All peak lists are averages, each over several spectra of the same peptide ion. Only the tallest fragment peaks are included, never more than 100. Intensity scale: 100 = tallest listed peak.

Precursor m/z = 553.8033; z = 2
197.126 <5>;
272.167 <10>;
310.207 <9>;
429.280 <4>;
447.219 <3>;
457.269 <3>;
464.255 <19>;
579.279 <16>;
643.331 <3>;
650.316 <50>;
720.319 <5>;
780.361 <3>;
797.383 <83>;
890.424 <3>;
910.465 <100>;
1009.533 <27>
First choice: PVLFADFAAR - firm
PTMs: none; Theoretical neutral mass: 1105.5920 Da; Explained intensity: 95%; Backbone bonds with an ion: 6 of 9; Stretches of unproven order: F7-R10
Ions assigned: {"y8": 910.465, "y7": 797.383, "y6": 650.316, "y9": 1009.533, "y4": 464.255, "y5": 579.279, "b3": 310.207, "b2": 197.126, "a4": 429.280, "internal LFAD": 447.219, "b4": 457.269, "b6": 643.331, "y7-NH3": 780.361}

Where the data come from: The specimen is from Zea mays. Fragmentation | CID.